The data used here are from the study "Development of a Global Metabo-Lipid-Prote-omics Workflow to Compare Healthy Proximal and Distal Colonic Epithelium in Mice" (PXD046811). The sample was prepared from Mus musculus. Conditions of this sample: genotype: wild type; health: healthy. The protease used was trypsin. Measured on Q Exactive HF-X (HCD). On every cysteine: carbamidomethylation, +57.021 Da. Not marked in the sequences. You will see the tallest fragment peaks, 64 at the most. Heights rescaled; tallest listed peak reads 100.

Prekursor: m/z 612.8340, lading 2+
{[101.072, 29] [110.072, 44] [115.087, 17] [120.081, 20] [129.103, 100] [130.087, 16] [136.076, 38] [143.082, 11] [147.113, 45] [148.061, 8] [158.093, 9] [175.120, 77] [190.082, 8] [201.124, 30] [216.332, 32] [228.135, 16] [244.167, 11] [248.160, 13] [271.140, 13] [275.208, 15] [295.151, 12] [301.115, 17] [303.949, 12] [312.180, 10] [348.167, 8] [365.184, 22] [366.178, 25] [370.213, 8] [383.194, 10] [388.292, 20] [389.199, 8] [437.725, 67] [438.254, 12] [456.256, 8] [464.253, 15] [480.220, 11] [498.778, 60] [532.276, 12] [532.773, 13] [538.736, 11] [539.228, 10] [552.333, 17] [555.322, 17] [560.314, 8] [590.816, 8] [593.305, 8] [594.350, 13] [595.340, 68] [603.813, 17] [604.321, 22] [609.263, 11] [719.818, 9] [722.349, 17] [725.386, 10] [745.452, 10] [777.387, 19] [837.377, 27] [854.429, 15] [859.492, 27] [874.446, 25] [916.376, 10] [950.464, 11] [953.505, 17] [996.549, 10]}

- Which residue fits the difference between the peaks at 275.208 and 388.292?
  Here the gap is 113.084, a match for leucine or isoleucine (L/I) with its residue mass of 113.084.

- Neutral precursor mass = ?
  Taking the proton mass 1.00728 off the m/z and then multiplying by 2 gives 1223.653 Da.

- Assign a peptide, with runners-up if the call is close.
  DIHNLEDIKK (0.99)

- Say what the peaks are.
  147.113	y1+
275.208	y2+
388.292	y3+
745.452	y6+
859.492	y7+
996.549	y8+
498.778	y8++
555.322	y9++
366.178	b3+
480.220	b4+
593.305	b5+
722.349	b6+
837.377	b7+
950.464	b8+
129.103	y1-H2O+
130.087	y1-NH3+
348.167	b3-H2O+
201.124	a2+
604.321	parent-NH3++
110.072	immonium H